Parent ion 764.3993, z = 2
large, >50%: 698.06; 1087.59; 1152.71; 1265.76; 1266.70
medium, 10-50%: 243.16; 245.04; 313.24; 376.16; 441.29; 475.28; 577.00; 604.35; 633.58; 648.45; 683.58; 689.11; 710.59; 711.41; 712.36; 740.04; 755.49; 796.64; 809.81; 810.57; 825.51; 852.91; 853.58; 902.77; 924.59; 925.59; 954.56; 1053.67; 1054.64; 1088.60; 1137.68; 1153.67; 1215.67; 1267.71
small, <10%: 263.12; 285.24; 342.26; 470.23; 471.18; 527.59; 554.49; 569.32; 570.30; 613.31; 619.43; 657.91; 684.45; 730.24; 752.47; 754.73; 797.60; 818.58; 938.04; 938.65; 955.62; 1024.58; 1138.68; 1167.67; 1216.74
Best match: GGVVKPGDTIEVLED - 0.99
PTMs: none; Elemental formula: C66H110N16O25; Calculated mass: 1526.7828 Da; Error: +0.8 ppm; Matched intensity: 55%; Cleavages seen: 9 of 14; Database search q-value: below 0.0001; Neutral mass: 1526.784 Da
Fragment annotation:
263.12 y2
376.16 y3
475.28 y4
604.35 y5
818.58 y7
1087.59 y10
1215.67 y11
657.91 y12^2+
313.24 b4
441.29 b5
924.59 b10
1053.67 b11
1152.71 b12
577.00 b12^2+
1265.76 b13
633.58 b13^2+
698.06 b14^2+
245.04 y2-18
285.24 a4
755.49 precursor-18^2+
925.59 b10 13C
1054.64 b11 13C
1088.60 y10 13C
1153.67 b12 13C
1216.74 y11 13C

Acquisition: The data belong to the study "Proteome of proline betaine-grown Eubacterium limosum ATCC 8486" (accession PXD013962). The analysed material came from Eubacterium limosum. Anaerobic cultures harvested at OD600 0.45; cryogrinding, RIPA and urea/thiourea lysis, TCA precipitation, trypsin digestion; 2D LC (high-pH C18, 8 fractions, then low-pH C18) on Orbitrap Fusion with CID/ETD ion-trap MS2. The sample: strain: ATCC 8486; material: cells; medium: defined medium with 50 mM proline betaine; treatment: growth substrate proline betaine. enzyme=trypsin. Mass spectrometer: Orbitrap Fusion. Fragment masses are of low resolution, good to about 0.5 m/z.